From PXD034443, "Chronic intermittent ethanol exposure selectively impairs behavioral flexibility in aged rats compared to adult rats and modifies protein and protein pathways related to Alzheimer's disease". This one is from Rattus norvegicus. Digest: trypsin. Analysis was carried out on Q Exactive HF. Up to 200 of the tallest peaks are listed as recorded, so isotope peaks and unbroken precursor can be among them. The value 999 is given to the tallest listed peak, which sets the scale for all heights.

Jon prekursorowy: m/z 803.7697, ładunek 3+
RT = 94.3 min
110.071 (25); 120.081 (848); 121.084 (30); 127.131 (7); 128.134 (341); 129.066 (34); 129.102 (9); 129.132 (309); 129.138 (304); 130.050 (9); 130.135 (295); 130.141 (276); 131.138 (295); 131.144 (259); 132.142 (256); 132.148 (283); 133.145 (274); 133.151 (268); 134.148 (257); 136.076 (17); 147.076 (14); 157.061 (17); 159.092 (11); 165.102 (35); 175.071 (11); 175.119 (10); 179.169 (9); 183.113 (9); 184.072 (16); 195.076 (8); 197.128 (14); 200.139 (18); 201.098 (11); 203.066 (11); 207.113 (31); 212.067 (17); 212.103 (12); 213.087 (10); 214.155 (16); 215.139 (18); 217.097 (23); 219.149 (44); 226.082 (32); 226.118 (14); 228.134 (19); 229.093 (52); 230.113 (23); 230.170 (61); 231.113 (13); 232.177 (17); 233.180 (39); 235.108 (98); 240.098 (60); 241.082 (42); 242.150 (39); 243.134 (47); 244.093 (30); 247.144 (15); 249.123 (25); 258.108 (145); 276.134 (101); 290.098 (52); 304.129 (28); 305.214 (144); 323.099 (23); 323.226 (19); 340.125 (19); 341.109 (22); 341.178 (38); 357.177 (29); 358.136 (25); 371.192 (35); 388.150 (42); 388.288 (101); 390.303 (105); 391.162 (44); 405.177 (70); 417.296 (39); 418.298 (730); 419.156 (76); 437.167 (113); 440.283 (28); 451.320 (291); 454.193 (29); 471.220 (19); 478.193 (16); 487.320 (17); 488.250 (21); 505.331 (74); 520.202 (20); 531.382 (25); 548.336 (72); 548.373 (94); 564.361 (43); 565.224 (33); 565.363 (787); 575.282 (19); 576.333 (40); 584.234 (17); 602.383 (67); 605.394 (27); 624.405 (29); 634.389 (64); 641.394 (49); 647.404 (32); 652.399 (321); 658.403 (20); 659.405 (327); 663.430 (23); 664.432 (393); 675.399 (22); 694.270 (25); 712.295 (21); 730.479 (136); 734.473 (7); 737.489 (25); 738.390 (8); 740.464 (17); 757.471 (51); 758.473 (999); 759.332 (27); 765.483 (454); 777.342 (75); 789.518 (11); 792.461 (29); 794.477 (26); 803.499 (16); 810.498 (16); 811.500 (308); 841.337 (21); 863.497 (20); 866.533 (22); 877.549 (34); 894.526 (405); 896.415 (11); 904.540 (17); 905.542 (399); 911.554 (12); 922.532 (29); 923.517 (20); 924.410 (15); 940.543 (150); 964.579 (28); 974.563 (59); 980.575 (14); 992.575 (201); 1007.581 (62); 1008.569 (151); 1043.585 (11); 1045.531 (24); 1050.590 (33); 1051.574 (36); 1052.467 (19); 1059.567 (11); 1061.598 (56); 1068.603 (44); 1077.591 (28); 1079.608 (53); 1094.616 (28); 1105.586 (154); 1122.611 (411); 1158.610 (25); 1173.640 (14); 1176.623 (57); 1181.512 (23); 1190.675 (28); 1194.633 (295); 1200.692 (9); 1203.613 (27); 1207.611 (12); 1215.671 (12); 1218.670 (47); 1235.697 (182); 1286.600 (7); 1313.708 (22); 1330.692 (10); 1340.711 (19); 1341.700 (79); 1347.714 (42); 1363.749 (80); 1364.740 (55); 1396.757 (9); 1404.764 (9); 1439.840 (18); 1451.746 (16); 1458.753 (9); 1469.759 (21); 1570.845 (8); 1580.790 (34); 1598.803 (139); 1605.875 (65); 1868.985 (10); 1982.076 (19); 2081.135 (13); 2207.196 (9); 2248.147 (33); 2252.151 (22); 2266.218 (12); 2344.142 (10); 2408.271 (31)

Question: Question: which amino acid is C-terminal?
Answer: K = lysine.

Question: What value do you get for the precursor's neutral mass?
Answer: Neutral mass = 3 × (m/z − 1.00728) = 2408.287 Da.

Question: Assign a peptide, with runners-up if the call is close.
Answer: (tmtpro)-LPSGVFSSDFQEFVNK(tmtpro)
Est. probability: 0.99

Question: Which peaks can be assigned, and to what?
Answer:
451.320  y1
565.363  y2
664.432  y3
811.500  y4
940.543  y5
1068.603  y6
1215.671  y7
1330.692  y8
418.298  b1
602.383  b3
659.405  b4
758.473  b5
905.542  b6
992.575  b7
1079.608  b8
1194.633  b9
1341.700  b10
1469.759  b11
1598.803  b12
548.336  y2-NH3
647.404  y3-NH3
794.477  y4-NH3
922.532  y5-H2O
923.517  y5-NH3
1050.590  y6-H2O
1051.574  y6-NH3
641.394  b4-H2O
740.464  b5-H2O
974.563  b7-H2O
1061.598  b8-H2O
1176.623  b9-H2O
1451.746  b11-H2O
1580.790  b12-H2O
390.303  a1
730.479  a5
877.549  a6
964.579  a7
1313.708  a10
147.076  int SS-CO
157.061  int SS-H2O
175.071  int SS
203.066  int SD
207.113  int FS-CO
217.097  int FS-H2O
219.149  int VF-CO
230.113  int QE-CO
235.108  int FS
240.098  int QE-H2O
247.144  int VF
258.108  int QE
276.134  int FQ
290.098  int SSD
391.162  int DFQ
405.177  int FQE
437.167  int FSSD
478.193  int SDFQ
488.250  int PSGVF
520.202  int DFQE
575.282  int PSGVFS
120.081  imm(F)
305.214  tag ion
127.131  tag reporter
128.134  tag reporter
129.132  tag reporter
129.138  tag reporter
130.135  tag reporter
130.141  tag reporter
131.138  tag reporter
131.144  tag reporter
132.142  tag reporter
132.148  tag reporter
133.145  tag reporter
133.151  tag reporter
134.148  tag reporter
121.084  imm(F) iso1

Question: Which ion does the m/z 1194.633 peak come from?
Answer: The peak at m/z 1194.633 is b9: the first 9 residues (LPSGVFSSD), charge 1+.

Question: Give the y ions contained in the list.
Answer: y1, y2, y3, y4, y5, y6, y7 and y8.